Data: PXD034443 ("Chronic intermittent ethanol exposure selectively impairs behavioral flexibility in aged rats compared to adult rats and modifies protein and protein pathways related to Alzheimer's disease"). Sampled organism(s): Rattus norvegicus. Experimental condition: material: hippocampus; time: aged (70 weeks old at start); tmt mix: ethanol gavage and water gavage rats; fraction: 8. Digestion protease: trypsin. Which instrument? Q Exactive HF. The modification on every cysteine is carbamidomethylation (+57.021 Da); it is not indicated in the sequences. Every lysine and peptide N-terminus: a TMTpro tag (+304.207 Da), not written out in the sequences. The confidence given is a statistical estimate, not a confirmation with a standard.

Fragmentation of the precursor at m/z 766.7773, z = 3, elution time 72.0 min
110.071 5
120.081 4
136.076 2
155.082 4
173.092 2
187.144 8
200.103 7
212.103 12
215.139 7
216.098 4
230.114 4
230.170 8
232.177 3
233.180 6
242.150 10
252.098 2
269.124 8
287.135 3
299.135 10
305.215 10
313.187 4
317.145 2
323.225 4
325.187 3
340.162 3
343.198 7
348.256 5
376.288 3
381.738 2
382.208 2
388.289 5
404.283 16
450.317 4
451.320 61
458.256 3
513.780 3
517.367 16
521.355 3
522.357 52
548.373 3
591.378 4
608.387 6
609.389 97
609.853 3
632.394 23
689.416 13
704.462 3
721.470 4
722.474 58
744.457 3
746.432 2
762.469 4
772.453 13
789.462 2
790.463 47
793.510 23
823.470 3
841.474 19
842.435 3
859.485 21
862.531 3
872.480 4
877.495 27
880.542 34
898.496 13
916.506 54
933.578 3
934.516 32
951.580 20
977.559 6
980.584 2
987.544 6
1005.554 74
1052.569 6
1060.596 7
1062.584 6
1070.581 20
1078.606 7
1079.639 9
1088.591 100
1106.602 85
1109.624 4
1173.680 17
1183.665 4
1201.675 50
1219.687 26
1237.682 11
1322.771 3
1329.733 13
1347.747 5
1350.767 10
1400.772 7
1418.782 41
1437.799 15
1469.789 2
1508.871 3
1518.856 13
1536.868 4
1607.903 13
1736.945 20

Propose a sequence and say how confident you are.
VIDGTSGATLQASALSAK
Probability correct: 99%

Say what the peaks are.
155.082 int. AT-H2O, 173.092 int. AT, 187.144 int. TL-CO, 200.103 int. QA, 212.103 int. GAT-H2O, 215.139 int. TL, 216.098 int. SGA, 230.114 int. GAT, 242.150 int. LQ, 269.124 int. QAS-H2O, 287.135 int. QAS, 305.215 tag ion, 313.187 int. LQA, 317.145 int. TSGA, 325.187 int. TLQ-H2O, 343.198 int. TLQ, 376.288 a(1), 404.283 b(1), 451.320 y(1), 517.367 b(2), 522.357 y(2), 591.378 y(3)-H2O, 609.389 y(3), 632.394 b(3), 689.416 b(4), 704.462 y(4)-H2O, 722.474 y(4), 762.469 a(5), 772.453 b(5)-H2O, 790.463 b(5), 793.510 y(5), 859.485 b(6)-H2O, 862.531 y(6)-H2O, 877.495 b(6), 880.542 y(6), 916.506 b(7)-H2O, 933.578 y(7)-H2O, 934.516 b(7), 951.580 y(7), 977.559 a(8), 987.544 b(8)-H2O, 1005.554 b(8), 1078.606 a(9), 1079.639 y(8), 1088.591 b(9)-H2O, 1106.602 b(9), 1201.675 b(10)-H2O, 1219.687 b(10), 1329.733 b(11)-H2O, 1347.747 b(11), 1400.772 b(12)-H2O, 1418.782 b(12), 1508.871 y(13)

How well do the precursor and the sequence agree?
Calculated m/z 766.7769 implies an error of +0.6 ppm.

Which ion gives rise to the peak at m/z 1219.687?
The annotation at m/z 1219.687 is b(10), which stands for the first 10 residues (VIDGTSGATL), charge 1+.

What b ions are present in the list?
b1, b2, b3, b4, b5, b6, b7, b8, b9, b10, b11 and b12.